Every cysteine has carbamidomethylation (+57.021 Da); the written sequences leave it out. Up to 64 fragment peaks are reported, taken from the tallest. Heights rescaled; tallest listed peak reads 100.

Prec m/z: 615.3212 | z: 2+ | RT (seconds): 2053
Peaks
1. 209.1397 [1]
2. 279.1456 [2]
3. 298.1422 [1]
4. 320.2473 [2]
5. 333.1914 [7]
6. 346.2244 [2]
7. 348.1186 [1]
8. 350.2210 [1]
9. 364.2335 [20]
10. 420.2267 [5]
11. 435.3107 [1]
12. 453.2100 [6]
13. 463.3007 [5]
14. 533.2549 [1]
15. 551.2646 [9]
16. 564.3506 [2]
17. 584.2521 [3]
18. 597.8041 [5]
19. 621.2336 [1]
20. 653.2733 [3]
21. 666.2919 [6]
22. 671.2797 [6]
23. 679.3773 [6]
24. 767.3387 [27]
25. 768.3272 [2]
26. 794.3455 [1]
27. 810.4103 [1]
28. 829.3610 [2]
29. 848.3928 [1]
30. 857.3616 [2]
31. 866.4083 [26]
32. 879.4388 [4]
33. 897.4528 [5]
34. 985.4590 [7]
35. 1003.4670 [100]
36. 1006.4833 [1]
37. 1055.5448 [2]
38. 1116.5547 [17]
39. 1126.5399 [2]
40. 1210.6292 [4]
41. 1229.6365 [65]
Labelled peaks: y2 = 333.1914, b3-H2O = 346.2244, int. LHV = 350.2210, b3 = 364.2335, y3 = 420.2267, a4 = 435.3107, int. HVTD = 453.2100, b4 = 463.3007, y4-H2O = 533.2549, y4 = 551.2646, b5 = 564.3506, y5 = 666.2919, b6 = 679.3773, y6 = 767.3387, b7 = 810.4103, y7-H2O = 848.3928, y7 = 866.4083, b8-H2O = 879.4388, b8 = 897.4528, y8-H2O = 985.4590, y8 = 1003.4670, y9 = 1116.5547, precursor = 1229.6365
Best hit: LLHVTDMSWK, probability 99%
PTMs: none
Formula: C56H88N14O15S
Calculated monoisotopic mass: 1228.6274 Da
Backbone bonds with an ion: 8 of 9
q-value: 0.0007
Protein: 30S ribosomal protein S1 (CCNA_03702, A0A0H3CCW5)
Location: 227-236
Protein's organism: Caulobacter vibrioides
Precursor neutral mass: 1228.628 Da
Order taken from the database: W9-K10

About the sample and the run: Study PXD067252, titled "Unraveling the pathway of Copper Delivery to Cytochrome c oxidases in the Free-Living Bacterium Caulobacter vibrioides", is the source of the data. The sample was obtained from Caulobacter vibrioides NA1000. Washed cell pellets lysed by pressure disruption with 0.01% SDS; FASP with DTT/iodoacetamide and overnight trypsin digestion; nanoElute C18 25 cm nano-LC coupled to timsTOF Pro, DDA-PASEF, Mascot search. Conditions of this sample: strain: NA1000; material: whole cells. Digestion: trypsin. The peptides were measured on timsTOF Pro.